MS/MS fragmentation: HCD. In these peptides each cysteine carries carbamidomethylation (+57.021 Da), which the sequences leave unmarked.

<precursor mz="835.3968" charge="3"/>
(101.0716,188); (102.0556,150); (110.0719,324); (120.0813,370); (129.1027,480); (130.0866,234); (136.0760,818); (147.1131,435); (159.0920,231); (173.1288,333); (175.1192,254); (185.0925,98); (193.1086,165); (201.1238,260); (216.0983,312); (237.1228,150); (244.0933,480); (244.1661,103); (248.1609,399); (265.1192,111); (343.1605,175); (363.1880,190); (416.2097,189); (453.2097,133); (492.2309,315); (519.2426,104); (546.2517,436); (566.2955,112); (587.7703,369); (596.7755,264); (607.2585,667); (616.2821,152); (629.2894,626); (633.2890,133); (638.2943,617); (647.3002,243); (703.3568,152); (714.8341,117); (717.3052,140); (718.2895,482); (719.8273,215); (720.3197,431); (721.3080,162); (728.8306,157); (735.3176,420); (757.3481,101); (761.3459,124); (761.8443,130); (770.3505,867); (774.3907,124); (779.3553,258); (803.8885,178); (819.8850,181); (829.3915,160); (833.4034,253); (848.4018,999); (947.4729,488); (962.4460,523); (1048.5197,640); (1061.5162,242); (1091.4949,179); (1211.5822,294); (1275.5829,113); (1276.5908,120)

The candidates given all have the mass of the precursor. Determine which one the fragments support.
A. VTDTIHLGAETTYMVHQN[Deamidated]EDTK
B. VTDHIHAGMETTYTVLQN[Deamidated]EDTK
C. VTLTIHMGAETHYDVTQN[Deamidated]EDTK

The answer is B, VTDHIHAGMETTYTVLQN[Deamidated]EDTK. Ion types: b and y; matched: 8 for A, 23 for B and 7 for C.

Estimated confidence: 99%
Assignments: immonium Q (101.0716); immonium E (102.0556); immonium H (110.0719); y1-18 (129.1027); y1-17 (130.0866); immonium Y (136.0760); y1 (147.1131); a2 (173.1288); b2 (201.1238); int. QN[Deamidated]-28 (216.0983); int. TY-28 (237.1228); int. QN[Deamidated] (244.0933); y2 (248.1609); int. TY (265.1192); y3 (363.1880); b8(2+) (416.2097); b4 (453.2097); y4 (492.2309); b10(2+) (546.2517); b5 (566.2955); b11-18(2+) (587.7703); b11(2+) (596.7755); y5 (607.2585); b12-18(2+) (638.2943); b12(2+) (647.3002); b6 (703.3568); y6-18 (717.3052); y6-17 (718.2895); b13-18(2+) (719.8273); b13(2+) (728.8306); y6 (735.3176); b14-18(2+) (770.3505); b7 (774.3907); b14(2+) (779.3553); b15-18(2+) (819.8850); prec-18(3+) (829.3915); y7 (848.4018); y8 (947.4729); b9 (962.4460); y9 (1048.5197); b10 (1091.4949); y10 (1211.5822); b12-18 (1275.5829); b12-18 13C (1276.5908)